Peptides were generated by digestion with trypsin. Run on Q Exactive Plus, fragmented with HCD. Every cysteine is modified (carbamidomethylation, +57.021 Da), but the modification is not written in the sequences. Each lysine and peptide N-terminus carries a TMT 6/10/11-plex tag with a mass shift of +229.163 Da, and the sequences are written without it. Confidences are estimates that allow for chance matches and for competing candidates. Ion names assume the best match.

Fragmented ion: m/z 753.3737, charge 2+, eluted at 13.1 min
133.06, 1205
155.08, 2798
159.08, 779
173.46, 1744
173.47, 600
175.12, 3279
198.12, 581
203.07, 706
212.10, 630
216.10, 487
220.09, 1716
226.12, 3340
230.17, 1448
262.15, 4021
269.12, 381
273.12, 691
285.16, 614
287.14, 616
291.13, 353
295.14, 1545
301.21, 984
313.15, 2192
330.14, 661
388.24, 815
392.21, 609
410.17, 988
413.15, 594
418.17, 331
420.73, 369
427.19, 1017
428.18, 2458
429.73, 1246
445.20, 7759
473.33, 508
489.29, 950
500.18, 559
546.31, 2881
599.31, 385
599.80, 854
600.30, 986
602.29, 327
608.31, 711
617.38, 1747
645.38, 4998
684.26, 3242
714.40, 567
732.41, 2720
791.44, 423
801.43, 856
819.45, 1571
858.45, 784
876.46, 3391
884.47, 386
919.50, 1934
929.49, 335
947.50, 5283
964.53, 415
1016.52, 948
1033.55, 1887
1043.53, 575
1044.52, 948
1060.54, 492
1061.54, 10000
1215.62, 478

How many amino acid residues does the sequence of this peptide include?
A total of 15 residues.

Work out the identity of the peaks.
y1 at 133.06, y2 at 220.09, y3 at 291.13, y5 at 445.20, b1 at 301.21, b2 at 388.24, b3 at 489.29, b4 at 546.31, b5 at 645.38, b6 at 732.41, b7 at 819.45, b8 at 876.46, b9 at 947.50, b10 at 1061.54, b12 at 1215.62, y2-NH3 at 203.07, y3-H2O at 273.12, y4-H2O at 330.14, y5-H2O at 427.19, y5-NH3 at 428.18, b6-H2O at 714.40, b7-H2O at 801.43, b8-H2O at 858.45, b9-H2O at 929.49, b10-H2O at 1043.53, b10-NH3 at 1044.52, a5 at 617.38, a7 at 791.44, a9 at 919.50, a10 at 1033.55, int. PG at 155.08, int. TG at 159.08, int. NP at 212.10, int. SGA at 216.10, int. PGA at 226.12, int. NPG at 269.12, int. PGAS at 313.15, tag ion at 230.17

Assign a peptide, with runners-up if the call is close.
1) ASTGVSSGANPGASN (prob. 99%)

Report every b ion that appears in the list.
b1, b2, b3, b4, b5, b6, b7, b8, b9, b10 and b12.

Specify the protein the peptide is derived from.
Peroxisomal biogenesis factor 3-like protein (CTHT_0023210, G0S4R0, Chaetomium thermophilum), residues 587 to 601.

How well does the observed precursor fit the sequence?
The error is +0.5 ppm relative to the theoretical m/z of 753.3733.

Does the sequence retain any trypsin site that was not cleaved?
None present.